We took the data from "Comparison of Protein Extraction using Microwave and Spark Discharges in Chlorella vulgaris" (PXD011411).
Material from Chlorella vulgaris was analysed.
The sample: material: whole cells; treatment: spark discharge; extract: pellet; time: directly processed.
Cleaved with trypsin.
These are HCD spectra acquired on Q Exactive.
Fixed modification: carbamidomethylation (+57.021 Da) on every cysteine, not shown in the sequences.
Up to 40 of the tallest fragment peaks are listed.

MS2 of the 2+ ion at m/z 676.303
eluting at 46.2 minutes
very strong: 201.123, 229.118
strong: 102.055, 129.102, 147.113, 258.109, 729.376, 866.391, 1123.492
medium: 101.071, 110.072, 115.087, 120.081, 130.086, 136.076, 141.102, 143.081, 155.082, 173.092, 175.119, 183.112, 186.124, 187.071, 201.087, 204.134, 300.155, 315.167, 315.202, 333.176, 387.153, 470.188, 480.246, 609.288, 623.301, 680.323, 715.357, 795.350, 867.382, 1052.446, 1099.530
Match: VEAGEADAEFEGK
Estimated probability: 0.99
Mods: none
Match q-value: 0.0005
From protein: Eukaryotic translation initiation factor 4B (D9Q98_006271, A0A9D4Z167)
Measured neutral mass: 1350.591 Da
Identified fragments:
201.123  a2
229.118  b2
129.102  y1-H2O
102.055  immonium E
1123.492  y11
258.109  int(EAG)
147.113  y1
866.391  y8
187.071  int(GE)
204.134  y2
480.246  y4
1052.446  y10
795.350  y7
680.323  y6
387.153  int(EAGE)
609.288  y5
300.155  b3
130.086  y1-NH3
333.176  y3
186.124  y2-H2O
173.092  int(EA-CO)
120.081  immonium F
201.087  int(EA)
315.167  y3-H2O